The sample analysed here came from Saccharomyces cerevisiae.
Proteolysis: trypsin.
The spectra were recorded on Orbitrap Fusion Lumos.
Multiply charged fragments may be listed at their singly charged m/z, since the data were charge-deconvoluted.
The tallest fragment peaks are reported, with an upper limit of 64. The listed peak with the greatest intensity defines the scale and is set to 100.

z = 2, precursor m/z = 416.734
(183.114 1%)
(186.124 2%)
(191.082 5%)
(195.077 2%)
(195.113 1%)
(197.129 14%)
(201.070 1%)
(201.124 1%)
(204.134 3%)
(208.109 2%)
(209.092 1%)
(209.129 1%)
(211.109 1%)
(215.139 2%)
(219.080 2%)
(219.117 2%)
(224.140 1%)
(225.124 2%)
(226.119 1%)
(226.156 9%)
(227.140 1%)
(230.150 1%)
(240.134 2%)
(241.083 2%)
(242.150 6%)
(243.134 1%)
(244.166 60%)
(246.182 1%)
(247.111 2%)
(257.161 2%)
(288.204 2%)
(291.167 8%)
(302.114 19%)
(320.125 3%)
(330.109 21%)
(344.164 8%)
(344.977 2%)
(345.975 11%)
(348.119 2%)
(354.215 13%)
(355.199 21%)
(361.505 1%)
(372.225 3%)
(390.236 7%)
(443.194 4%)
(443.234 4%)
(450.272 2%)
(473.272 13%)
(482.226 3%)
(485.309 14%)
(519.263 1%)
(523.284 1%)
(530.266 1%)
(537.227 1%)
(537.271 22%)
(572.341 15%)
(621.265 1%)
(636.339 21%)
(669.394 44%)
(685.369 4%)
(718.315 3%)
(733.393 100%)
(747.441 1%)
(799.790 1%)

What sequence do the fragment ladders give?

For precursor m/z 416.734 and charge 2+: neutral mass 831.453 Da.

y series, reading in from the C-terminus, initial value water plus a proton (19.018):
y2 204.134: +185.116 = a gap consistent with G + K
y3 291.167: +87.033 = S
y4 390.236: +99.069 = V
y5 537.271: +147.035 = M(+15.99)
y6 636.339: +99.068 = V
y7 733.393: +97.054 = P
Intact peptide (MH+) less the final y ion: 99.07 = V

b ions read from the N-terminal end; the starting point is a proton (1.007):
b2 197.129: +196.122 = a gap consistent with P + V
b4 443.234: +246.105 = a gap consistent with M(+15.99) + V

From these steps alone: VPVM(+15.99)VS(185.116 Da).

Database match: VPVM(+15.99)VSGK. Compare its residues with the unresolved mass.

GK accounts for the 185.116 gap (calc. 185.116).
The whole peptide comes to 831.452 Da, against 831.453 measured.

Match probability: 99%
Assigned peaks:
mz,ion
733.393,y7
669.394,y7-CH4SO
537.271,y5
636.339,y6
572.341,y6-CH4SO
197.129,b2
473.272,y5-CH4SO
344.164,int PVM(+15.99)
291.167,y3
390.236,y4
443.234,b4
372.225,y4-H2O
204.134,y2
186.124,y2-H2O
530.266,int PVM(+15.99)VS
519.263,y5-H2O